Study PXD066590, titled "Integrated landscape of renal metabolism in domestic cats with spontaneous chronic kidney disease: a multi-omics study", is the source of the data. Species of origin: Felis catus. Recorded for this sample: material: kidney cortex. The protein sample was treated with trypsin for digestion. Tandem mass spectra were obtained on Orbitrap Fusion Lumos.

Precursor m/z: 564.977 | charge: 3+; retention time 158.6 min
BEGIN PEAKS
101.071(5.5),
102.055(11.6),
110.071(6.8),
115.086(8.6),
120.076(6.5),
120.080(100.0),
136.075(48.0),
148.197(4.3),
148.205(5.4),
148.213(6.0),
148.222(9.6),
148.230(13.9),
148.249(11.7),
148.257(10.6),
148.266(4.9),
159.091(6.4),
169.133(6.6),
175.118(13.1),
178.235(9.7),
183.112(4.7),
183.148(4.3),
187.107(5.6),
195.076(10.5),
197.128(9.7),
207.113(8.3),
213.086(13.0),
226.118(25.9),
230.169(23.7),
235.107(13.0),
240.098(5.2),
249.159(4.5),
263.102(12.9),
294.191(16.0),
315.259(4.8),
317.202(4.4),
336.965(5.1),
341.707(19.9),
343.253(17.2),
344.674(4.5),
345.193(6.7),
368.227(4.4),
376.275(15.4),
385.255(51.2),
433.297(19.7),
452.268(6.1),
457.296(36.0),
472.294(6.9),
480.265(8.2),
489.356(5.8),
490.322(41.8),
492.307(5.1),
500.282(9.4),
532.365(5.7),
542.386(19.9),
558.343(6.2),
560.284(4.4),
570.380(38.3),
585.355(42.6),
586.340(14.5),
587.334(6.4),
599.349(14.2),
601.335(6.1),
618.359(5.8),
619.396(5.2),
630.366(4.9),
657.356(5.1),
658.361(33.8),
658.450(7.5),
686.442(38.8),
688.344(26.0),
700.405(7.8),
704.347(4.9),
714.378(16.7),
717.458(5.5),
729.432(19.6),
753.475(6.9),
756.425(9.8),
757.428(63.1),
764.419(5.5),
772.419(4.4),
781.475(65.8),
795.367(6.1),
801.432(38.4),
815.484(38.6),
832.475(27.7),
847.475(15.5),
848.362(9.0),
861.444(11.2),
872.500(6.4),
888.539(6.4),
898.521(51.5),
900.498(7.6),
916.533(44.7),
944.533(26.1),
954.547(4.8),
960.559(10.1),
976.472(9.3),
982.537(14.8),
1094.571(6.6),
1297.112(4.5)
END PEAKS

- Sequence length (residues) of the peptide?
  Residues: 12.

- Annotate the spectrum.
  175.118 y1
385.255 y3
500.282 y4
599.349 y5
714.378 y6
861.444 y7
976.472 y8
343.253 b1
457.296 b2
570.380 b3
832.475 b5
1094.571 b7
368.227 y3-NH3
315.259 a1
542.386 a3
120.080 imm(F)
230.169 cleaved tag

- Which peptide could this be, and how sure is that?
  [+229.1629]-LNIFDFDVDPLR
Est. probability: 0.99

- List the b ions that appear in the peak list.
  b1, b2, b3, b5 and b7.